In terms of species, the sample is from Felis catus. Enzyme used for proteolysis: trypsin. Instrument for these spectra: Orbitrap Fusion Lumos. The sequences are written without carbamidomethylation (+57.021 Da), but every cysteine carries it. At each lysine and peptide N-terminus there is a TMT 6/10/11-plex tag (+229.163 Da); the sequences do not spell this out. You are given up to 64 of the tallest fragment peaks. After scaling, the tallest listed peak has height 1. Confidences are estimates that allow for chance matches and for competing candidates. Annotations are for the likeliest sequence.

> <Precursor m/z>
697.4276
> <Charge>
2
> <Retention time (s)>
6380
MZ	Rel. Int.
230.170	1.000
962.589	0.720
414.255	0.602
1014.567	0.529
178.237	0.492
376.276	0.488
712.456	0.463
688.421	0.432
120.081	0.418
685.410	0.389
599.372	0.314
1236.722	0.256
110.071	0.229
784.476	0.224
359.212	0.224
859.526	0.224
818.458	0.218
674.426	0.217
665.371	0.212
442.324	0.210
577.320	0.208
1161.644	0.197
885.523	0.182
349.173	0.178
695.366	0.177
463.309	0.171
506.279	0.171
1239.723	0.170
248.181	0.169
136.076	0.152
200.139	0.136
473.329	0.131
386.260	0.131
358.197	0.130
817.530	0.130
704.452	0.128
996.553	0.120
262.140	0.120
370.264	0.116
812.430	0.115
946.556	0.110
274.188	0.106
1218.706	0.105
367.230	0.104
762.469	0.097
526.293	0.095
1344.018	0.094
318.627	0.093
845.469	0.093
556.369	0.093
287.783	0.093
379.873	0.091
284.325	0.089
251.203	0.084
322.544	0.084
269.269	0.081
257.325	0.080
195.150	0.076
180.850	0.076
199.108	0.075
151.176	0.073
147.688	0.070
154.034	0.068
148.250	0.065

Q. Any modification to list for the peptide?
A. No, none.

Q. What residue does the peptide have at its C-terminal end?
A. K, lysine.

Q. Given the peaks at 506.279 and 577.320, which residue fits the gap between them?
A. The distance between the peaks is 71.041, which fits the residue mass of alanine (A), 71.037.

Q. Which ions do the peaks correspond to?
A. 376.276 = y1; 463.309 = y2; 704.452 = y4; 817.530 = y5; 359.212 = b1; 506.279 = b2; 577.320 = b3; 818.458 = b5; 688.421 = precursor-H2O++; 120.081 = F immonium; 230.170 = intact tag

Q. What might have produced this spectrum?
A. EFAIQISK (prob. 99%)

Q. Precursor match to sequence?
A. A theoretical m/z of 697.4264 puts the error at +1.7 ppm.

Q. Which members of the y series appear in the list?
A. y1, y2, y4 and y5.